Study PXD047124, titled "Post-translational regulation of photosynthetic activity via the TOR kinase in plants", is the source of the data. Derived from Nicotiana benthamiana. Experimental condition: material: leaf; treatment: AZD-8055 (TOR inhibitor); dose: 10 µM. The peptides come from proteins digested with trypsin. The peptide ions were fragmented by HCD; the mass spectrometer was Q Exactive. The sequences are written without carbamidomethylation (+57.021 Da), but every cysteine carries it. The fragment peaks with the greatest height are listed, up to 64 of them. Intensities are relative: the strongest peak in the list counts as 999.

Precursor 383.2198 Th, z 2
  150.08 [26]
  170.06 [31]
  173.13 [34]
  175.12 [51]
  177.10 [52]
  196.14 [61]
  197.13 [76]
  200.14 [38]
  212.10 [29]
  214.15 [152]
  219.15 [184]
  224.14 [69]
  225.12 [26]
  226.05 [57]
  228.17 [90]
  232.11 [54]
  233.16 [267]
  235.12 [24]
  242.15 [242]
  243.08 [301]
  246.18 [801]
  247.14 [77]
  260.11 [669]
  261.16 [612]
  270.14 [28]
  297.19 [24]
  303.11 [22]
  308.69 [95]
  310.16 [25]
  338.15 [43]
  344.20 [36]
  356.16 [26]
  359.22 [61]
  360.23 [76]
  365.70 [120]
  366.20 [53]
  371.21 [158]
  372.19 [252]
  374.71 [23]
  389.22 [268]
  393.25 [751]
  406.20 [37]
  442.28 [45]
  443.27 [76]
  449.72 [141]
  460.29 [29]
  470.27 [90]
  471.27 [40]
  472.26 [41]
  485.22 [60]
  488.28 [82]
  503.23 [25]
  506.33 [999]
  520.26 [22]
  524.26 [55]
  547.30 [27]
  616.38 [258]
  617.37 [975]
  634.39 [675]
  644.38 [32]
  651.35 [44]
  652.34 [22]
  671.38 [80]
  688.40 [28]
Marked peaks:
  246.18 y2+
  506.33 y4+
  634.39 y6+
  260.11 b3+
  520.26 b5+
  228.17 y2-H2O+
  617.37 y6-NH3+
  232.11 a3+
  374.71 p-NH3++
  233.16 internal FL-CO
  261.16 internal FL
  360.23 internal FLV
  389.22 internal AGFL
Rank 1: MAGFLVK
Probability: 35%
Alternative assignments: something unlisted - 65%